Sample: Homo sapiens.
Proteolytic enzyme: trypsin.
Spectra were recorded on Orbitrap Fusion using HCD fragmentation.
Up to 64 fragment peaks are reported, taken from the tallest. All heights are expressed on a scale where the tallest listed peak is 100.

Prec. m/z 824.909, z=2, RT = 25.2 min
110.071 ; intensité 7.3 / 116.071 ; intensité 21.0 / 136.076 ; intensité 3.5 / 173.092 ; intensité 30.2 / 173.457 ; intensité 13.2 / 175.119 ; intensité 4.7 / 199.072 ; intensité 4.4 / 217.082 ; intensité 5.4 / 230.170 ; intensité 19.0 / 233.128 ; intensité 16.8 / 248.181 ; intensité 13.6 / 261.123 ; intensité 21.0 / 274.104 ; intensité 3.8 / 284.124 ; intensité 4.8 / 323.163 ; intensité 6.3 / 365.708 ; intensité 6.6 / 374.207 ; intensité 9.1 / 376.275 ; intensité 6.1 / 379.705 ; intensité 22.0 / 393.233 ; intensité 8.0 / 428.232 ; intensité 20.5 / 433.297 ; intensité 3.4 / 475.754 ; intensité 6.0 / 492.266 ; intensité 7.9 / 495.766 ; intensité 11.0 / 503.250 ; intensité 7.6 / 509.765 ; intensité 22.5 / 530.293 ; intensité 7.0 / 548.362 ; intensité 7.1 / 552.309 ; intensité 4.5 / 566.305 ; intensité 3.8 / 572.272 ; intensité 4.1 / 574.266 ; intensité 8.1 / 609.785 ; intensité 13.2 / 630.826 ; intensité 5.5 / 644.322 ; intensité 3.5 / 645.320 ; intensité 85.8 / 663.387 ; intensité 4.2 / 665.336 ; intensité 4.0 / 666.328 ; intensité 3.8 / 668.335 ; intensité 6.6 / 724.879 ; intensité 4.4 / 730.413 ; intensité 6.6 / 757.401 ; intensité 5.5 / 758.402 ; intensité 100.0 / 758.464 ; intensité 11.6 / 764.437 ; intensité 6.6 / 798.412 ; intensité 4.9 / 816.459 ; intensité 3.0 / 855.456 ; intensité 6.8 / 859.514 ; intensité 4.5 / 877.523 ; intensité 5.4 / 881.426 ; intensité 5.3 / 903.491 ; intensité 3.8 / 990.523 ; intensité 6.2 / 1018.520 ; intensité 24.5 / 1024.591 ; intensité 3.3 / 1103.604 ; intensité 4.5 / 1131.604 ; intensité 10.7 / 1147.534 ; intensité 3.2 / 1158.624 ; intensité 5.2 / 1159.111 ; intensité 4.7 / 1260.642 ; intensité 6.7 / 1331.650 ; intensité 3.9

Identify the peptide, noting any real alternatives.
[+229.1629]-YHDIPYIESEGP (99%)

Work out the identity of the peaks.
758.402 b(4); 645.320 b(3); 173.092 y(2); 1018.520 b(6); 509.765 b(6) 2+; 116.071 y(1); 261.123 PY internal; 230.170 cleaved tag; 233.128 PY-CO internal; 1131.604 b(7); 374.207 IPY internal; 393.233 b(1); 503.250 PYIE internal; 110.071 H immonium; 530.293 b(2); 855.456 b(5); 1260.642 b(8); 730.413 a(4); 990.523 a(6); 630.826 b(8) 2+; 217.082 ES internal; 284.124 y(3)-H2O; 1103.604 a(7); 199.072 ES-H2O internal; 665.336 b(9)-H2O 2+; 274.104 SEG internal; 566.305 b(7) 2+; 136.076 Y immonium

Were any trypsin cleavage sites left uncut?
The peptide contains none.